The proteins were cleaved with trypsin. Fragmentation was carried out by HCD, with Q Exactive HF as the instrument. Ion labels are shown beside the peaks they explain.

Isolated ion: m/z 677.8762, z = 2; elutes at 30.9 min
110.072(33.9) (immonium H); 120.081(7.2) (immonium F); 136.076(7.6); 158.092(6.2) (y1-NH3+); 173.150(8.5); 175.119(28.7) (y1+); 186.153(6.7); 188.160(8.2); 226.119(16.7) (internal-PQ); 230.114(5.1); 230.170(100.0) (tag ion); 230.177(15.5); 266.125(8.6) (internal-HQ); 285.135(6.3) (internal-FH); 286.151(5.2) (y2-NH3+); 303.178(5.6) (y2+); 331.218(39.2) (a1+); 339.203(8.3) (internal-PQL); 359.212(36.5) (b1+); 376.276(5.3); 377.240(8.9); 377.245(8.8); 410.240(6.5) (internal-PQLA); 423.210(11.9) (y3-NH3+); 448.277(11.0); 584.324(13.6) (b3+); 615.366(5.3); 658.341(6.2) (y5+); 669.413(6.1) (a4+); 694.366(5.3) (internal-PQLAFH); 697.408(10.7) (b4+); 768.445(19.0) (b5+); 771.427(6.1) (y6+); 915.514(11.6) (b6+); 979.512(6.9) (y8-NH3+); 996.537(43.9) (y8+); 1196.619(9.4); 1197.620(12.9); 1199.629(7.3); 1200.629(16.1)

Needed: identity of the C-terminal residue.
R (arginine).

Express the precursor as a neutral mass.
Evaluating 2 × (m/z − 1.00728) gives 1353.738 Da.

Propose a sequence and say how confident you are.
[+229.1629]-EPQLAFHQR (99%)